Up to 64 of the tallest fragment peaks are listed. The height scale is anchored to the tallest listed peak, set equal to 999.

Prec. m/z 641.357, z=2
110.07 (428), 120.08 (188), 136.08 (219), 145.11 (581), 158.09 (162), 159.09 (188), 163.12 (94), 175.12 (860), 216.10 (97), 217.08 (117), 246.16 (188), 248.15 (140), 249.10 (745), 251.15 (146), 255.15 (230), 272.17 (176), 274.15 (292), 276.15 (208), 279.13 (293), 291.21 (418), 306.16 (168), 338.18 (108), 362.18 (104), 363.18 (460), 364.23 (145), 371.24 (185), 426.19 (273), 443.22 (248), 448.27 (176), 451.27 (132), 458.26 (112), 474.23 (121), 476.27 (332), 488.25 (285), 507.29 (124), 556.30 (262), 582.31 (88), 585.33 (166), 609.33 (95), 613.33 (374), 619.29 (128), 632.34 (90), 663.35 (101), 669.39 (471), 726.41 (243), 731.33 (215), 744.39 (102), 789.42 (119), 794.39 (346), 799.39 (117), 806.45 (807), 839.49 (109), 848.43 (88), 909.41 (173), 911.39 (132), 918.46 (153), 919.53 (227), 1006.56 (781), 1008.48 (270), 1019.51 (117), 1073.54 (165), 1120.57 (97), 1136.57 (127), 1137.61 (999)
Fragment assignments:
- imm H, 110.07
- whole tag, 145.11
- y1-NH3, 158.09
- y1, 175.12
- a1, 248.15
- internal IH, 251.15
- b1, 276.15
- y2, 306.16
- internal SIH, 338.18
- b2, 363.18
- internal IHL, 364.23
- y3-NH3, 426.19
- y3, 443.22
- a3, 448.27
- internal SIHL, 451.27
- b3-H2O, 458.26
- b3, 476.27
- y4, 556.30
- a4, 585.33
- b4, 613.33
- precursor-H2O++, 632.34
- y5, 669.39
- b5, 726.41
- y6-NH3, 789.42
- y6, 806.45
- b6, 839.49
- y7, 919.53
- y8, 1006.56
Interpretation: (itraq4)-MSIHLIHMR
Match confidence: near certain
Calculated monoisotopic mass: 1280.6968 Da
Protein: HIG1 domain family member 1A, mitochondrial (Higd1a, Q9JLR9)
Position in protein: 56-64
Observed mass: 1280.699 Da
Residues the ladder does not order: none

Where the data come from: The sample was obtained from Mus musculus. Experimental condition: material: sperm; itraq mix: Cmtm4 knockout and wild type. Digest: trypsin. Instrument = Q Exactive.